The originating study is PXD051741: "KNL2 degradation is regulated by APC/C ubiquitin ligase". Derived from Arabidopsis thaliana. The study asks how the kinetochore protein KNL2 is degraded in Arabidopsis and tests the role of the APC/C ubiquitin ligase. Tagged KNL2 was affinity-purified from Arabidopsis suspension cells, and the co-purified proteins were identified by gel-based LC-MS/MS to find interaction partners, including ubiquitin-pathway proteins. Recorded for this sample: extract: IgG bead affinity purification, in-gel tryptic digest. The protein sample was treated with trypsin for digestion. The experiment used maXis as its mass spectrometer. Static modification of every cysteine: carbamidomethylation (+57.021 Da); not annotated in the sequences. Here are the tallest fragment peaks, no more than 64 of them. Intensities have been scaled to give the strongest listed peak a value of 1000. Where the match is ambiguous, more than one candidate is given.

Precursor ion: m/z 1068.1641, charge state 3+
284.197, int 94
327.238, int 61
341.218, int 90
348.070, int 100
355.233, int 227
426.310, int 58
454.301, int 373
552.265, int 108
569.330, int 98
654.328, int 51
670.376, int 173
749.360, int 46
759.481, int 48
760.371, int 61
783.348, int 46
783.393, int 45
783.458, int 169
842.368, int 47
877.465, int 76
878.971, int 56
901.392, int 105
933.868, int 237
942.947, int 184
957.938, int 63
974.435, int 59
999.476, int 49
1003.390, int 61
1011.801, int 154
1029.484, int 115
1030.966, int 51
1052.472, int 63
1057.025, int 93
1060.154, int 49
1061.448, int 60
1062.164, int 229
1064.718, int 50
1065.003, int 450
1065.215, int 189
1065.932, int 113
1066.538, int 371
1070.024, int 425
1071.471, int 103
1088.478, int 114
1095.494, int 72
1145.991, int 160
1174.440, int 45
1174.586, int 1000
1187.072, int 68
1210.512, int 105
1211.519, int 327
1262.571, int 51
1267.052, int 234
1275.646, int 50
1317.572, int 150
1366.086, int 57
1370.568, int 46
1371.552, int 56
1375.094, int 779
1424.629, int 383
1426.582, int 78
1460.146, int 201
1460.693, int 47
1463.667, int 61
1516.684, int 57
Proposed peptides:
- VAIAVDTIEDCTISAMEEDEPETAQHVTK [90%]
Formula: C133H216N34O53S2
Calculated monoisotopic mass: 3201.4693 Da
Intensity explained: 41%
Bond coverage: 11 of 28
Precursor neutral mass: 3201.470 Da
Annotation:
  901.392 y(16)++
  957.938 y(17)++
  1088.478 y(19)++
  1145.991 y(20)++
  1210.512 y(21)++
  1267.052 y(22)++
  1317.572 y(23)++
  1375.094 y(24)++
  1424.629 y(25)++
  1460.146 y(26)++
  1516.684 y(27)++
  284.197 b(3)
  355.233 b(4)
  454.301 b(5)
  569.330 b(6)
  670.376 b(7)
  783.458 b(8)
  1366.086 y(24)-H2O++
  327.238 a(4)
  426.310 a(5)
  1062.164 prec-H2O+++